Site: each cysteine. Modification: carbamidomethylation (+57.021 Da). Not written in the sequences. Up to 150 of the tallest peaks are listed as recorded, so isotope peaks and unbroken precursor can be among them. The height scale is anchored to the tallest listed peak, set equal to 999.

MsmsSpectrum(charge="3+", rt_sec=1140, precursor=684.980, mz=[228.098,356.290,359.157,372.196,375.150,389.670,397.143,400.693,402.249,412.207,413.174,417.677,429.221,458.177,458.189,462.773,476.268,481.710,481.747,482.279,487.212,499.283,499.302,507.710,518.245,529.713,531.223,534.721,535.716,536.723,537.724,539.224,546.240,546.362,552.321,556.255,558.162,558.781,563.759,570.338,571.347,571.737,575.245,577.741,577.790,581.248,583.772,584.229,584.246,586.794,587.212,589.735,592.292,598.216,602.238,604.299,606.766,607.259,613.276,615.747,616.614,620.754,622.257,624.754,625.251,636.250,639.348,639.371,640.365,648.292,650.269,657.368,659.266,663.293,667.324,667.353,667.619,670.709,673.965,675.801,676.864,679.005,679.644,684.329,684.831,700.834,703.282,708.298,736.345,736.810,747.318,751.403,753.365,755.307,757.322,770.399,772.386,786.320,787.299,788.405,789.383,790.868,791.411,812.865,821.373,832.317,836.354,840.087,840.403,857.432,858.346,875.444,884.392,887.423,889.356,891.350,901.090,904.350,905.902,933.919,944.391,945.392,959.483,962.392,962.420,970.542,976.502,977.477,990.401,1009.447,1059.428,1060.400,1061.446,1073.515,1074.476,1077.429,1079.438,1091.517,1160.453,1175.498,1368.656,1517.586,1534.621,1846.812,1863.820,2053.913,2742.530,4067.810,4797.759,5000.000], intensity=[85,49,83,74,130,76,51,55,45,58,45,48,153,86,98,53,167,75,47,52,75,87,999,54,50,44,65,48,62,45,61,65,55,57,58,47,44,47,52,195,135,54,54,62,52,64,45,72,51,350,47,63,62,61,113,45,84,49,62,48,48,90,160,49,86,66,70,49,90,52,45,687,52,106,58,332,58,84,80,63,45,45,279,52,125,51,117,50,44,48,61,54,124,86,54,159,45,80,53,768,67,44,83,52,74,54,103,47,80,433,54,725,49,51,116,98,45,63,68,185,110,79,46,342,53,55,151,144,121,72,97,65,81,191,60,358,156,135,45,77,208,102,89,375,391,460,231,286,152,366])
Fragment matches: 228.098 is b3-H2O; 359.157 is internal KDD; 375.150 is b4; 402.249 is y3; 417.677 is b8^2+; 429.221 is y8-H2O^2+; 458.189 is b5-H2O; 481.710 is b9^2+; 482.279 is y4-NH3; 499.302 is y4; 539.224 is b10^2+; 570.338 is y5; 589.735 is b11^2+; 604.299 is b6; 624.754 is b12-NH3^2+; 639.348 is y6-H2O; 657.368 is y6; 770.399 is y7-H2O; 788.405 is y7; 857.432 is y8-H2O; 875.444 is y8; 944.391 is b9-H2O; 945.392 is b9-H2O isotope; 959.483 is y9-NH3; 962.392 is b9; 976.502 is y9; 1059.428 is b10-H2O; 1060.400 is b10-NH3; 1073.515 is y10-H2O; 1074.476 is y10-NH3; 1077.429 is b10; 1091.517 is y10; 1160.453 is b11-H2O; 1846.812 is y17-H2O
Candidates:
- STGETKDDQDTSMSAPVQR (prob. 0.90)
Molecular formula: C80H133N25O36S
Calculated monoisotopic mass: 2051.9066 Da
Share of listed intensity explained: 40%

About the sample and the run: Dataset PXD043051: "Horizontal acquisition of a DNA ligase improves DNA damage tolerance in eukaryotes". The sample was prepared from Adineta vaga. Conditions of this sample: material: whole animal soluble protein extract. Peptides were produced with trypsin as the protease. The peptides were measured on timsTOF Pro.